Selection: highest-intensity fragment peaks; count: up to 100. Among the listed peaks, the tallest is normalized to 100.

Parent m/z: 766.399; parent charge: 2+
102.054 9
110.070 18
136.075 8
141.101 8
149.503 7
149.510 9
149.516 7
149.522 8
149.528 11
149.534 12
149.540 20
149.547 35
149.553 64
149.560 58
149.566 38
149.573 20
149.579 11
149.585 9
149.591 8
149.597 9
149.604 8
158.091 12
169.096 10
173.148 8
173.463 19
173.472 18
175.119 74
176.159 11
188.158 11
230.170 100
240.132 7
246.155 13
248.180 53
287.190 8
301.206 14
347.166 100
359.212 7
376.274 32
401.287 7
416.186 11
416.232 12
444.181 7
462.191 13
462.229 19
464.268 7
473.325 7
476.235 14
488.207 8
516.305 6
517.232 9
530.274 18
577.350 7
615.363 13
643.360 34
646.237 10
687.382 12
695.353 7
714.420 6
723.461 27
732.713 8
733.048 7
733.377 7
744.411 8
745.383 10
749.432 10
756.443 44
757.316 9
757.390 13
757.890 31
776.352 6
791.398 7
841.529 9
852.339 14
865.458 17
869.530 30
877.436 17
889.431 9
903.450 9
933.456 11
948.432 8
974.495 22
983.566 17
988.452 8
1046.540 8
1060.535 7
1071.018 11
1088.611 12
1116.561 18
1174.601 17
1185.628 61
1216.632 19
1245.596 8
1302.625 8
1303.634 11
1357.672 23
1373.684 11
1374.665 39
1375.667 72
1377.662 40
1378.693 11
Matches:
#1 [TMT6plex]-GEGGILLNSDGDR (confident)
Modified residues: a TMT 6/10/11-plex tag on the N-terminus | Formula: C60[13C]4H107N18[15N]O24 | Protein: fumarate reductase (NADH) (CTHT_0054940, G0SBV6) | Protein positions: 273-285 | Organism: Chaetomium thermophilum | Observed mass: 1530.783 Da | Order taken from the database: G11-D12
Assignments: 230.17 whole tag; 347.17 y3; 175.12 y1; 1185.63 b10; 756.44 b6; 643.36 b5; 757.89 parent-NH3^2; 869.53 b7; 1357.67 b12; 530.27 b4; 1116.56 y11; 983.57 b8; 757.39 parent-H2O^2; 615.36 a5; 462.19 y4; 416.23 b2; 158.09 y1-NH3; 646.24 y6-NH3; 102.05 imm E; 841.53 a7; 889.43 y8; 1245.60 y12; 287.19 b1; 444.18 y4-H2O; 776.35 y7

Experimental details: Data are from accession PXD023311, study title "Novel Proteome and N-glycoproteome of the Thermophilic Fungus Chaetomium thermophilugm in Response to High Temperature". Sample from Thermochaetoides thermophila. Sample conditions: strain: CGMCC 3.17990; material: mycelium; medium: CCM medium; time: 3 days growth; temperature: 30, 50 and 55 °C mixed in one TMT set; fraction: 3. The protease used was trypsin. Mass spectrometer Q Exactive Plus, fragmentation HCD.